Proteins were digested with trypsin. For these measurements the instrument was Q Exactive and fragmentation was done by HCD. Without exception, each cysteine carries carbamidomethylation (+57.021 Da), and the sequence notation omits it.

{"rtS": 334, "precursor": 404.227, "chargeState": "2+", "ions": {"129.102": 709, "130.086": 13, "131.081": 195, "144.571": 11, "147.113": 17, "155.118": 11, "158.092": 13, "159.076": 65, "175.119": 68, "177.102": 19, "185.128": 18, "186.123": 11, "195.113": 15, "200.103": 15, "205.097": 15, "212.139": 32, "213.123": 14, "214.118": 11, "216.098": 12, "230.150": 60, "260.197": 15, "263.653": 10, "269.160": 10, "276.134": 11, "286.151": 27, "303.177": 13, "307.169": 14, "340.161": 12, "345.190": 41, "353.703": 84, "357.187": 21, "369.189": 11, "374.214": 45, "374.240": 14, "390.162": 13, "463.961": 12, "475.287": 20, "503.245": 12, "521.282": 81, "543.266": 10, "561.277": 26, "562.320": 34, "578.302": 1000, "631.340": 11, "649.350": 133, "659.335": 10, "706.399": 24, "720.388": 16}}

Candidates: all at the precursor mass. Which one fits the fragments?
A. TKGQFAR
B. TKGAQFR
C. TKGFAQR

TKGFAQR, listed as C. b and y ions matched in the spectrum: 6 for A, 6 for B and 8 for C.

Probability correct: 99%
Fragment matches: 158.092 = y1-NH3, 175.119 = y1, 177.102 = internal-GF-CO, 186.123 = internal-KG, 200.103 = internal-AQ, 205.097 = internal-GF, 212.139 = b2-H2O, 213.123 = b2-NH3, 230.150 = b2, 269.160 = b3-H2O, 276.134 = internal-GFA, 286.151 = y2-NH3, 303.177 = y2, 345.190 = y6-NH3++, 353.703 = y6++, 357.187 = y3-NH3, 374.214 = y3, 521.282 = y4, 561.277 = y5-NH3, 578.302 = y5, 706.399 = y6